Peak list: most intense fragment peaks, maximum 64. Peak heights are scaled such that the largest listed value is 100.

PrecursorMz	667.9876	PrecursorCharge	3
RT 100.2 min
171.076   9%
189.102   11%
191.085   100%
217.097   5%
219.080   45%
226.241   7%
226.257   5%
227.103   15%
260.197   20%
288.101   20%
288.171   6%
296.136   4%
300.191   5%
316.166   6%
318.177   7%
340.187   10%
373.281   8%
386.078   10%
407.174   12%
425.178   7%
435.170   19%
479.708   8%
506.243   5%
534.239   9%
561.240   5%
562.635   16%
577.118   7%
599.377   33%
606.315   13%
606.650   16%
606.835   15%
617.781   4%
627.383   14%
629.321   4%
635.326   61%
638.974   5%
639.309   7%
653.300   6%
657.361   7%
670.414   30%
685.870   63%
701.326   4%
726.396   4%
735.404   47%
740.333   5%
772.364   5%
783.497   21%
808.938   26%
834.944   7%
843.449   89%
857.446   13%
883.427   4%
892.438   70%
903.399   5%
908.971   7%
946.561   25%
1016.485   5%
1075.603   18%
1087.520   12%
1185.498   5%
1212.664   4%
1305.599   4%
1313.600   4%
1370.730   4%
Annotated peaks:
260.197 → y2 +IK
373.281 → y3 +I
599.377 → y5 +PE
300.191 → y5^2
670.414 → y6 +A
783.497 → y7 +L
946.561 → y8 +Y
1075.603 → y9 +E
1212.664 → y10 +H
606.835 → y10^2
657.361 → y11^2 +T
1370.730 → y12 +G
685.870 → y12^2
735.404 → y13^2 +V
808.938 → y14^2 +F
892.438 → y15^2 +S[Phospho]
638.974 → y16^3 +M
219.080 → b2 +SM
386.078 → b3 +S[Phospho]
726.396 → y13-H2O^2
843.449 → y15-H3PO4^2
883.427 → y15-H2O^2
908.971 → y16-H3PO4^2
288.101 → b3-H3PO4
435.170 → b4-H3PO4
534.239 → b5-H3PO4
479.708 → b9-H3PO4^2
561.240 → b10-H3PO4^2
617.781 → b11-H3PO4^2
1305.599 → b12-H3PO4
653.300 → b12-H3PO4^2
191.085 → a2
635.326 → prec-H3PO4^3
227.103 → int. PE
296.136 → int. GTH
340.187 → int. PEI
425.178 → int. GTHE
639.309 → y16^3 M+1
Proposed peptides: {"SMS[Phospho]FVGTHEYLAPEIIK": "high"}
Calculated mass: 2000.9319 Da
Explained intensity: 80%
Cleavages seen: 14 of 16
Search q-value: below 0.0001
Neutral mass: 2000.941 Da
Order not fixed by the main ion series: P13-E14, I16-K17

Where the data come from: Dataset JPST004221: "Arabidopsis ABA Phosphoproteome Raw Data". Sample organism: Arabidopsis thaliana. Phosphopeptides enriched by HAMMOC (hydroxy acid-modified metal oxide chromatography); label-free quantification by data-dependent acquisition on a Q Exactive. Proteins were digested with trypsin. MS/MS on Q Exactive, fragmentation by HCD.